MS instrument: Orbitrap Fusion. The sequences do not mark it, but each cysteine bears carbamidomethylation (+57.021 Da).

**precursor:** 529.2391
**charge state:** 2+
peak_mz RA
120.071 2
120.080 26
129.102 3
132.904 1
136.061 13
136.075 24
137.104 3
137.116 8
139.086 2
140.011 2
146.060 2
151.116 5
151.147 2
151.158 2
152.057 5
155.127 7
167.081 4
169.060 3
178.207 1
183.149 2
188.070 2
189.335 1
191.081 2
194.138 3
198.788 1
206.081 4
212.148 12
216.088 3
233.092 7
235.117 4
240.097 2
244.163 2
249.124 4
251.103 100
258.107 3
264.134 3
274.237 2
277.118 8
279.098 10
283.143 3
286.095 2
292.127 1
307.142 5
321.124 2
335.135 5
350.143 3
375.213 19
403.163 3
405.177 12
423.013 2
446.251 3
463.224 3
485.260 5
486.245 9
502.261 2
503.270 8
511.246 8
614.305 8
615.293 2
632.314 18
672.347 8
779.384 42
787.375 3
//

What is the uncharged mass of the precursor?
Subtract 1.00728 from the m/z and multiply the result by 2: 1056.464 Da.

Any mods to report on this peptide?
Yes. Reportable: a heavy SILAC label on K8.

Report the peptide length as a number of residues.
Length: 8 residues.

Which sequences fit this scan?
{"DYFEQYGK(+8.01)": "99%"}

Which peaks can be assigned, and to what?
120.080 is imm. F, 136.075 is imm. Y, 137.116 is y1-H2O, 155.127 is y1, 194.138 is y2-H2O, 212.148 is y2, 240.097 is internal EQ-H2O, 249.124 is internal FE-CO, 251.103 is a2, 258.107 is internal EQ, 264.134 is internal QY-CO, 277.118 is internal FE, 279.098 is b2, 292.127 is internal QY, 375.213 is y3, 405.177 is internal FEQ, 485.260 is y4-H2O, 486.245 is y4-NH3, 503.270 is y4, 614.305 is y5-H2O, 615.293 is y5-NH3, 632.314 is y5, 779.384 is y6

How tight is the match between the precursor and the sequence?
The error is -0.7 ppm relative to the theoretical m/z of 529.2395.